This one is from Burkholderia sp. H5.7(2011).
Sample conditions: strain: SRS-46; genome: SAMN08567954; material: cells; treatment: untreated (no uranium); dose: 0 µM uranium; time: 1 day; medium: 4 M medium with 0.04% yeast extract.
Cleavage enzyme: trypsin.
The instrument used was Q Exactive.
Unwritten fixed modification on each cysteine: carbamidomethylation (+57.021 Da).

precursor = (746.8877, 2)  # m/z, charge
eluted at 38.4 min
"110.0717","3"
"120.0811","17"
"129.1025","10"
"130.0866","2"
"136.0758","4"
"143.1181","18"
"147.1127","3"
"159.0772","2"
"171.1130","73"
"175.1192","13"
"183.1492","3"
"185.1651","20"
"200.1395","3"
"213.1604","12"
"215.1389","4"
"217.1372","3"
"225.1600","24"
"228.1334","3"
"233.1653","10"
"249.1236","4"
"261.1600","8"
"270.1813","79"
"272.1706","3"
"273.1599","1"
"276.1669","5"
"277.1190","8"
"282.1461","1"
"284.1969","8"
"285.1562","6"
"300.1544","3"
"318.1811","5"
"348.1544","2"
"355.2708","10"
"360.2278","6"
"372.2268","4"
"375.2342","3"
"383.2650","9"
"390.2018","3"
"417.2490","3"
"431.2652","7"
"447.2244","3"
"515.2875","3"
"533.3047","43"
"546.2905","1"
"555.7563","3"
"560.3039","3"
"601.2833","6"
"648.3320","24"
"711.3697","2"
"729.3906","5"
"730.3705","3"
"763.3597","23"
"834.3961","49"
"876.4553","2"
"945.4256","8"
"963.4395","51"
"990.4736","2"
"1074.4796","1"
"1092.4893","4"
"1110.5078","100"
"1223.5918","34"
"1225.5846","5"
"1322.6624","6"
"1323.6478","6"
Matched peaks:
ion	m/z
y(1)+ +R	175.1192
y(2)+ +T	276.1669
y(3)+ +V	375.2342
y(5)+ +GT	533.3047
y(6)+ +D	648.3320
y(7)+ +D	763.3597
y(8)+ +A	834.3961
y(9)+ +E	963.4395
y(10)+ +F	1110.5078
y(10)++	555.7563
y(11)+ +I	1223.5918
y(12)+ +V	1322.6624
b(2)+ +VA	171.1130
b(3)+ +V	270.1813
b(4)+ +I	383.2650
y(9)-H2O+	945.4256
y(10)-H2O+	1092.4893
a(2)+	143.1181
a(4)+	355.2708
int(GT)	159.0772
int(VI-CO)	185.1651
int(VI)	213.1604
int(IF-CO)	233.1653
int(FE-CO)	249.1236
int(IF)	261.1600
int(FE)	277.1190
int(AVI)	284.1969
int(FEA)	348.1544
int(VIF)	360.2278
int(IFE)	390.2018
int(AVIF)	431.2652
imm(F)	120.0811
Call: VAVIFEADDGTVTR
Confidence in the match: firm, 99%
Chemical formula: C65H105N17O23
Mass error: +2.6 ppm
Share of listed intensity explained: 84%
Bond coverage: 11 of 13
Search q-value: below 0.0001
Precursor neutral mass: 1491.761 Da